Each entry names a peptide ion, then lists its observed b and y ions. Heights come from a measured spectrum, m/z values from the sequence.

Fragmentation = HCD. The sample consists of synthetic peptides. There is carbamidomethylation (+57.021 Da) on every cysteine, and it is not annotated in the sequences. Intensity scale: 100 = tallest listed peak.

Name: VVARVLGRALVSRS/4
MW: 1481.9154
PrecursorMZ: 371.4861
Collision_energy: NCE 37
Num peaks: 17
106.0499 15 y1
199.1441 6 b2
262.1510 19 y2
349.1830 40 y3
394.7405 6 y7++
423.2512 19 y8++
426.2823 18 b4
428.9335 89 y12+++
448.2514 64 y4
461.9563 100 y13+++
479.7932 31 y9++
518.3429 12 b10++
529.3275 54 y10++
561.3355 42 y5
567.8771 6 b11++
611.3931 11 b12++
632.3726 46 y6

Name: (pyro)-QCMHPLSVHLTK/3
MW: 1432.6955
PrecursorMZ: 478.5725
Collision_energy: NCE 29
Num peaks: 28
147.1128 24 y1
248.1605 20 y2
249.6554 36 y4++
272.0699 41 b2
299.1896 6 y5++
342.7056 6 y6++
361.2445 28 y3
399.2476 4 y7++
403.1104 4 b3
419.1727 4 b7++
447.7740 100 y8++
498.3035 36 y4
516.3035 31 y9++
537.2364 25 b9++
540.1694 53 b4
581.8237 15 y10++
593.7784 7 b10++
597.3719 11 y5
637.2221 5 b5
644.3022 11 b11++
661.8391 4 y11++
684.4039 43 y6
750.3062 11 b6
797.4880 14 y7
837.3382 18 b7
894.5407 25 y8
936.4066 11 b8
1073.4656 4 b9

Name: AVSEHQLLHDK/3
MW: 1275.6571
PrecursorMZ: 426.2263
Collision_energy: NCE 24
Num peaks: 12
147.1128 2 y1
171.1128 11 b2
262.1397 5 y2
399.1987 4 y3
445.7458 19 y7++
510.2671 3 y8++
512.2827 3 y4
553.7831 100 y9++
603.3173 12 y10++
625.3668 3 y5
753.4254 3 y6
890.4843 2 y7

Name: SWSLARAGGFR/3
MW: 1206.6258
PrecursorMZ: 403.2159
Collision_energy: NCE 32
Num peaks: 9
175.1190 8 y1
274.1186 6 b2
322.1874 1 y2
367.7065 6 y7++
424.2485 9 y8++
436.2303 3 y4
467.7645 100 y9++
507.2674 7 y5
560.8041 6 y10++

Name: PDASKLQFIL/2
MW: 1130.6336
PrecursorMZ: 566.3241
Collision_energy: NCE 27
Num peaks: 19
132.1019 18 y1
213.0870 32 b2
245.1860 25 y2
284.1241 14 b3
370.7005 3 b7++
371.1561 8 b4
392.2544 4 y3
444.2347 70 b8++
499.2511 7 b5
500.7767 100 b9++
612.3351 8 b6
633.3970 3 y5
740.3937 22 b7
761.4920 4 y6
848.5240 12 y7
887.4622 62 b8
919.5612 25 y8
1000.5462 18 b9
1034.5880 26 y9

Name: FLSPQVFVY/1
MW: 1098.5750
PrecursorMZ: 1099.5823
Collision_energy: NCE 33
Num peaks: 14
182.0812 2 y1
261.1598 36 b2
281.1496 21 y2
348.1918 51 b3
428.2180 6 y3
445.2445 9 b4
527.2864 9 y4
573.3031 64 b5
655.3450 20 y5
672.3715 100 b6
752.3978 74 y6
819.4399 46 b7
839.4298 5 y7
918.5084 14 b8